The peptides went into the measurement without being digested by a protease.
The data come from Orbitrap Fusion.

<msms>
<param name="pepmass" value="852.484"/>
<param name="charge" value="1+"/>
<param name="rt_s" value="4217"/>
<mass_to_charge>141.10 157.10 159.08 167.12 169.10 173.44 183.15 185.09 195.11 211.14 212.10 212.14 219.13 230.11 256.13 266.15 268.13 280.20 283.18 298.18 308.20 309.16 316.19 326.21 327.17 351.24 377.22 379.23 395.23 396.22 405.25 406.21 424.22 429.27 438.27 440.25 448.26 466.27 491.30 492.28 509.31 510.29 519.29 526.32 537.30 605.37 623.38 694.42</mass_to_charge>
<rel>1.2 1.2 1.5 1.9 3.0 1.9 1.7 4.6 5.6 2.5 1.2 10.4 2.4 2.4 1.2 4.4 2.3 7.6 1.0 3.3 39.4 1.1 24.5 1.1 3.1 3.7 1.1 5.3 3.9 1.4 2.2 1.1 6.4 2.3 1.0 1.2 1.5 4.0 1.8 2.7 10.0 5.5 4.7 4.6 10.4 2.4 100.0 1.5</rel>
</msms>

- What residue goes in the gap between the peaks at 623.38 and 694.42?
  For a gap of 71.04, the match is alanine (A), with residue mass 71.04.

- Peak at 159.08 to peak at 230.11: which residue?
  A gap of 71.03 fits alanine (A), residue mass 71.04.

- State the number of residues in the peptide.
  9 amino acid residues.

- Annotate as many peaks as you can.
  623.38 → y6
308.20 → internal-PPL
316.19 → y3
537.30 → b6
509.31 → a6
424.22 → b5
195.11 → internal-PP
379.23 → internal-APPL
519.29 → b6-H2O
526.32 → y5
185.09 → internal-PS
266.15 → internal-APP
395.23 → internal-PLPS
298.18 → y3-H2O
327.17 → b4
169.10 → internal-AP
492.28 → internal-PPLPS
211.14 → internal-PL
230.11 → b3
605.37 → y6-H2O
219.13 → y2
429.27 → y4
405.25 → internal-PPLP
167.12 → internal-PP-CO
183.15 → internal-PL-CO
159.08 → b2
694.42 → y7
396.22 → a5
157.10 → internal-PS-CO
141.10 → internal-AP-CO
406.21 → b5-H2O
309.16 → b4-H2O

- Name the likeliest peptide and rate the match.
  {"SAAPPLPSL": "very strong, 99%"}